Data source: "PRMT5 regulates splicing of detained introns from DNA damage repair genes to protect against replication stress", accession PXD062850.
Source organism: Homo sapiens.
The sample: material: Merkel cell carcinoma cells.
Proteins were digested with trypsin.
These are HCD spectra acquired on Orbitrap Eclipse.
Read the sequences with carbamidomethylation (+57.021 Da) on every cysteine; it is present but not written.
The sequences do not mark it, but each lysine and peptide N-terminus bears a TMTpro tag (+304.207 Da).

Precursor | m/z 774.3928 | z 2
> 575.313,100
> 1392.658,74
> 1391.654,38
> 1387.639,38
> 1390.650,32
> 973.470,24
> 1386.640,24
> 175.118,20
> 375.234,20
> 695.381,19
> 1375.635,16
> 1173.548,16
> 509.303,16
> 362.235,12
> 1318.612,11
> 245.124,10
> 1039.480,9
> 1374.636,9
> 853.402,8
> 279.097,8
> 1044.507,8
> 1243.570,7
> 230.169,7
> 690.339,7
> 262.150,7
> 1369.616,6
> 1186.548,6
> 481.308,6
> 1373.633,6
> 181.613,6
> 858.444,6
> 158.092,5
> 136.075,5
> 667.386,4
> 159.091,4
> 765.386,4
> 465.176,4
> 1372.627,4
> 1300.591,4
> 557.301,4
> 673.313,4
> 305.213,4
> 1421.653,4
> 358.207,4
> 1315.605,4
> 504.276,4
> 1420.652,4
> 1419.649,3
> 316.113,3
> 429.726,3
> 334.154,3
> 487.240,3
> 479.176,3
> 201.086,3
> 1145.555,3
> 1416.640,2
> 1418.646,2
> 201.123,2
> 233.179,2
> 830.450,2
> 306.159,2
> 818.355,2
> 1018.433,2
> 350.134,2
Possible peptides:
1. GFWYDAEISR [0.99]
Mods: only the fixed ones
Mass error: -2.0 ppm
Protein match: E3 ubiquitin-protein ligase UHRF1 (UHRF1, Q96T88)
Organism: Homo sapiens
Neutral mass: 1546.771 Da
Residues the ladder does not order: none
Fragment ions:
ion	m/z
immonium Y	136.075
y1-NH3	158.092
immonium W	159.091
y1	175.118
internal-AE	201.086
internal-IS	201.123
y2-NH3	245.124
y2	262.150
internal-YD	279.097
tag ion	305.213
internal-FW-CO	306.159
internal-DAE	316.113
internal-FW	334.154
internal-YDA	350.134
y3-NH3	358.207
b1	362.235
y3	375.234
internal-WYD	465.176
internal-YDAE	479.176
a2	481.308
y4	504.276
b2	509.303
y5-H2O	557.301
y5	575.313
a3	667.386
y6-NH3	673.313
y6	690.339
b3	695.381
prec-H2O 2+	765.386
a4	830.450
y7	853.402
b4	858.444
b5	973.470
y8	1039.480
b6	1044.507
a7	1145.555
b7	1173.548
y9	1186.548